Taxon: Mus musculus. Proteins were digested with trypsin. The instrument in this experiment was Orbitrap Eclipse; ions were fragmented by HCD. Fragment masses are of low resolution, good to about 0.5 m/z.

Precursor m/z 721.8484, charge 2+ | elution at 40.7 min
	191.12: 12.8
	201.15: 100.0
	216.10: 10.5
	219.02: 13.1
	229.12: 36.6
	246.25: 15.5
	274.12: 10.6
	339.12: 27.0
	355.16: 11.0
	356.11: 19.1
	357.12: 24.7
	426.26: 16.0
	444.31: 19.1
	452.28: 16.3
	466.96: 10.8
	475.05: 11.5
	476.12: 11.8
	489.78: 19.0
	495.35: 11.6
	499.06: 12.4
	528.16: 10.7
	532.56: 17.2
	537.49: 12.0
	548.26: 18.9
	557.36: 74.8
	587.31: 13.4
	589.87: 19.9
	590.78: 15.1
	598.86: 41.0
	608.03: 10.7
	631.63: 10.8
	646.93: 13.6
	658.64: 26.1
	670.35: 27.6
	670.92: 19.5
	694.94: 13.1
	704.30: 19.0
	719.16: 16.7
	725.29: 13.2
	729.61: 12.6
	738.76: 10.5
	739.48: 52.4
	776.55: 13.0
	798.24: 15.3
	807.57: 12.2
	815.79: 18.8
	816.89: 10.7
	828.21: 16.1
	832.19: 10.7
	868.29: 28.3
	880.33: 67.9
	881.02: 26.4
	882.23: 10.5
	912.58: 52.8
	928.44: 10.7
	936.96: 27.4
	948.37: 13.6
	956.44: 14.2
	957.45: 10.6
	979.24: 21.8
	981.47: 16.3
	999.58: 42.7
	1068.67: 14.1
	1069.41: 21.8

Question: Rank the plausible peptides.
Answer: DLQSSNQLSNHIS (confidence 0.99)

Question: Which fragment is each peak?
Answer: 201.15 a2; 219.02 y2; 229.12 b2; 339.12 b3-H2O; 356.11 y3; 357.12 b3; 426.26 b4-H2O; 444.31 b4; 452.28 y4-H2O; 557.36 y5; 598.86 y11-H2O++; 608.03 y11++; 670.35 y6; 912.58 y8; 956.44 b9-NH3; 957.45 b9-NH3 isotope; 981.47 y9-H2O; 999.58 y9

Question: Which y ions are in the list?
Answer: y2, y3, y5, y6, y8, y9 and y11.

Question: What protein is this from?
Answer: Glucose-6-phosphate 1-dehydrogenase 2 (G6pd2, P97324), residues 176 to 188; it is shared, with other genes numbering 1.

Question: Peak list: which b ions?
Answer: b2, b3 and b4.